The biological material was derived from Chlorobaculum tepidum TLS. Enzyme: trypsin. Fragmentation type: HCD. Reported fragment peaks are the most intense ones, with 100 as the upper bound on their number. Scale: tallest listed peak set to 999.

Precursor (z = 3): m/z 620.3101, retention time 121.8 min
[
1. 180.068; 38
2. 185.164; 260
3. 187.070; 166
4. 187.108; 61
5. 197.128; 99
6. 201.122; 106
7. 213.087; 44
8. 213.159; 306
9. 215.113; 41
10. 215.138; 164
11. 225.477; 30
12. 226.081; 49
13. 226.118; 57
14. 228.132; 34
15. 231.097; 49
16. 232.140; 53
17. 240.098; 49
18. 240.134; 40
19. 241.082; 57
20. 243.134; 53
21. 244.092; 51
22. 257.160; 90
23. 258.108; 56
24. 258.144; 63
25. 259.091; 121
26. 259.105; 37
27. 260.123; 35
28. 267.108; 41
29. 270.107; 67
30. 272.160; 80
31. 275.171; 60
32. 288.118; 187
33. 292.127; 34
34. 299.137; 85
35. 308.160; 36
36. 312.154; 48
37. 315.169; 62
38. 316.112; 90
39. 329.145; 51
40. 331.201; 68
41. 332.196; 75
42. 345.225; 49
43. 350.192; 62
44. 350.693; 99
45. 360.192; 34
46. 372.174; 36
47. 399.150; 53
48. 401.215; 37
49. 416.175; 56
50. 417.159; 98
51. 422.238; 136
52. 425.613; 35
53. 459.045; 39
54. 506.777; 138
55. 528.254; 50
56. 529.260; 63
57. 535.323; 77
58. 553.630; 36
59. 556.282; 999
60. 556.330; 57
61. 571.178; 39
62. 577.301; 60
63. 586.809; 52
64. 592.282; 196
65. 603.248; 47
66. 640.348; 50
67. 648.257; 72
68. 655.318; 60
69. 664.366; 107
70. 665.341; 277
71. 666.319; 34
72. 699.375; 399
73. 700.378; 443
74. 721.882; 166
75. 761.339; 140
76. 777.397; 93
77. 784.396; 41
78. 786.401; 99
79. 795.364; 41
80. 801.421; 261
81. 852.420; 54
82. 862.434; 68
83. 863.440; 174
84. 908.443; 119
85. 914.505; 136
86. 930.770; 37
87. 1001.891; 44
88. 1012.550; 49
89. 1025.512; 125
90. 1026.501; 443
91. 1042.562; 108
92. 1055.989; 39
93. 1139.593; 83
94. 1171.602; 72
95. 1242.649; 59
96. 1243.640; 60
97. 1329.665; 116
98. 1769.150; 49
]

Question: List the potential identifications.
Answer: TGEELSAEQIHELFQK
Probability: 0.99
Could also be: none in contention

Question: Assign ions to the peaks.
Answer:
257.16 y2-H2O
258.14 y2-NH3
260.12 a3
270.11 b3-H2O
272.16 int(LSA)
275.17 y2
288.12 b3
316.11 int(GEE)
329.15 int(AEQ)
372.17 int(EEL)
399.15 b4-H2O
401.22 y6^2
416.18 int(SAEQ)
417.16 b4
422.24 y3
535.32 y4
577.30 y9-H2O^2
664.37 y5
665.34 y11^2
721.88 y12^2
777.40 y13-H2O^2
784.40 y6-NH3
786.40 y13^2
801.42 y6
914.51 y7
1042.56 y8
1171.60 y9
1242.65 y10
1329.67 y11

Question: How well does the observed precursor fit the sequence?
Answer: m/z calculated: 620.3109. Resulting error: -1.3 ppm.

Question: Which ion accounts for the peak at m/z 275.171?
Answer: Peak m/z 275.171 -> y2: the last 2 residues (QK), charge 1+.